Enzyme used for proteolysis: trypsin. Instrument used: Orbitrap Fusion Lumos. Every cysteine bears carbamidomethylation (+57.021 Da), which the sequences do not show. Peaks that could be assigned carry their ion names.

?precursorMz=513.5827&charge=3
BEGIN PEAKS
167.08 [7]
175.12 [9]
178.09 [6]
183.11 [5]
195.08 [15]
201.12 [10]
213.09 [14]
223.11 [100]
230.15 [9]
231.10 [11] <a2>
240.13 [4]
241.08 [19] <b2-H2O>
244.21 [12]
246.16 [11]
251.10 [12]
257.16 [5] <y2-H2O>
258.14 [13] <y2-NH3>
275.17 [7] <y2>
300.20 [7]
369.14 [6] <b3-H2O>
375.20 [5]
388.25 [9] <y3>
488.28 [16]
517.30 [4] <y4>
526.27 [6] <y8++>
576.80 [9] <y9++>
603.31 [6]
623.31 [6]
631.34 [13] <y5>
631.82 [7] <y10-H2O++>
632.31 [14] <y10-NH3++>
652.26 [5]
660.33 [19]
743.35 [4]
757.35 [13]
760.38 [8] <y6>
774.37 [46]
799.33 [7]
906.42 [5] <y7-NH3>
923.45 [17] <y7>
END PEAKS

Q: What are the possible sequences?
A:
1) EEQTKYENELQK (prob. 99%)
Probably mixed in: SYNGDLEAR, 2+, precursor 512.74. Ions: y1 175.12, y2 246.16, b2 251.10, y3 375.20, y4 488.28, y5 603.31, y6 660.33, y7 774.37